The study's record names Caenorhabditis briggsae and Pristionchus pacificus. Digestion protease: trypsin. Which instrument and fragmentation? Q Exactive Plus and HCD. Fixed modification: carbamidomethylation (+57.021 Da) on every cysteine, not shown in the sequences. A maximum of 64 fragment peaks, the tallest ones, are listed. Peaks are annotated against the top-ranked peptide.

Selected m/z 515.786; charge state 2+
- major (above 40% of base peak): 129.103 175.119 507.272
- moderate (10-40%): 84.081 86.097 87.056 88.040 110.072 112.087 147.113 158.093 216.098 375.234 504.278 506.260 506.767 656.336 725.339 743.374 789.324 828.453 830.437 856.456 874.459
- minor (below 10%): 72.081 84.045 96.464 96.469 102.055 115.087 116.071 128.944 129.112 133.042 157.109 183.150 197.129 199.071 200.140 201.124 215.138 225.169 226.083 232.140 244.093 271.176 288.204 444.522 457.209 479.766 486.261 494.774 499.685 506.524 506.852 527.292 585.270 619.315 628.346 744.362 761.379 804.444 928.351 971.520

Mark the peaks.
mz,ion
84.05,Imm-E-H2O
86.10,Imm-L/I
102.06,Imm-E
112.09,Imm-R-NH3
129.11,a(1)
157.11,y(1)-H2O
158.09,y(1)-NH3
175.12,y(1)
201.12,internal-SL
271.18,y(2)-NH3
288.20,y(2)
375.23,y(3)
486.26,y(4)-H2O
504.28,y(4)
507.27,p-NH3 2+
527.29,b(4)
628.35,a(5)
656.34,b(5)
743.37,b(6)
744.36,y(6)-NH3
761.38,y(6)
828.45,a(7)
856.46,b(7)
874.46,y(7)

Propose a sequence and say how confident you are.
RIQEESLR
ID confidence: 0.99

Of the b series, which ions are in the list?
b4, b5, b6 and b7.

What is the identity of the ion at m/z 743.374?
You are looking at b(6) at m/z 743.374, which corresponds to the first 6 residues (RIQEES), charge 1+.

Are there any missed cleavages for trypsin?
Uncut after R1; total 1.

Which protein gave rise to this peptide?
Eukaryotic translation initiation factor 3 subunit C (eif-3.C, A8WWU0, Caenorhabditis briggsae), residues 734 to 741 (other genes whose proteins hold it: 1).